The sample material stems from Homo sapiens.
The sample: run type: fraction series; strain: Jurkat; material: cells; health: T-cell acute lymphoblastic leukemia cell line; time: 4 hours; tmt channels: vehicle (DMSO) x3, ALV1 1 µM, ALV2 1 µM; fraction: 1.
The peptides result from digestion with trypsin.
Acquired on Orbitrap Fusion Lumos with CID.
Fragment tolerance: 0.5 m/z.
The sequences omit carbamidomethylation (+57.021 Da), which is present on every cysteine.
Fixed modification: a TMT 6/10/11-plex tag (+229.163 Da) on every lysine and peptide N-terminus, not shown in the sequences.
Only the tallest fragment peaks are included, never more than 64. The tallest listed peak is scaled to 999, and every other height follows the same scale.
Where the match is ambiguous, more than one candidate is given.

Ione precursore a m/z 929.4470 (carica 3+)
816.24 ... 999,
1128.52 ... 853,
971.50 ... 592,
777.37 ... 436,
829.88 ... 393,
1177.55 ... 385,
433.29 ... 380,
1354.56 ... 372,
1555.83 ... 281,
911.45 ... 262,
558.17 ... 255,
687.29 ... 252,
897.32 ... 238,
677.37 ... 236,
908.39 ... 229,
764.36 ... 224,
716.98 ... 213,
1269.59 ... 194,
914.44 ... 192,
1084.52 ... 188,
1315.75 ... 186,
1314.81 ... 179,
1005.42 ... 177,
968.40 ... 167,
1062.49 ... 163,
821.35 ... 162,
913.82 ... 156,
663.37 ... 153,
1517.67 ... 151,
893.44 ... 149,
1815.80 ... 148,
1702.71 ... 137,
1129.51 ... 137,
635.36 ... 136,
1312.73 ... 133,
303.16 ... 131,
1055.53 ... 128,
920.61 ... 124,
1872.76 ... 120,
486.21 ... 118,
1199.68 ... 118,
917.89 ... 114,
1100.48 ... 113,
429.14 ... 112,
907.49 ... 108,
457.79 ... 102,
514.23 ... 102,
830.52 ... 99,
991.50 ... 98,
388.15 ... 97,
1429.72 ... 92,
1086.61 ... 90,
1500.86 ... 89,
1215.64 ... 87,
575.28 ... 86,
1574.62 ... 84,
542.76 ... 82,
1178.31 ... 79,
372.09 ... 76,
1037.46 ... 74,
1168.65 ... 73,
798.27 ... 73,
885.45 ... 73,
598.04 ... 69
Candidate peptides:
1) GNLYSFGCPEYGQLGHNS(fo)DGK	very likely
Modified residues: formylation on S18
Error: +0.7 ppm
Bonds covered: 15 of 20
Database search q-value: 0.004
Protein match: Protein RCC2 (RCC2, Q9P258)
Taxon: Homo sapiens
Precursor neutral mass: 2785.319 Da
Order not fixed by the main ion series: G1-L3, P9-E10, S18-D19, G20-K21
Fragment matches: 433.29 is y2+ | 457.79 is y6++ | 486.21 is y7++ or a3+ | 514.23 is b3+ | 542.76 is y8++ | 635.36 is y10++ | 663.37 is y4+ | 677.37 is b4+ | 716.98 is y11++ | 764.36 is b5+ | 777.37 is y5+ | 821.35 is y13-NH3++ or y13-H2O++ | 829.88 is y13++ | 893.44 is b6-H2O+ | 897.32 is y6-NH3+ | 908.39 is b14++ | 911.45 is b6+ | 914.44 is y6+ | 968.40 is b7+ | 971.50 is y7+ | 1005.42 is b16++ | 1055.53 is y17++ | 1062.49 is b17++ | 1084.52 is y8+ | 1100.48 is a8+ | 1128.52 is b8+ | 1129.51 is b8+ 13C | 1168.65 is b19-H2O++ | 1177.55 is b19++ | 1269.59 is y10+ | 1354.56 is b10+ | 1517.67 is b11+ | 1574.62 is b12+ | 1702.71 is b13+ | 1815.80 is b14+ | 1872.76 is b15+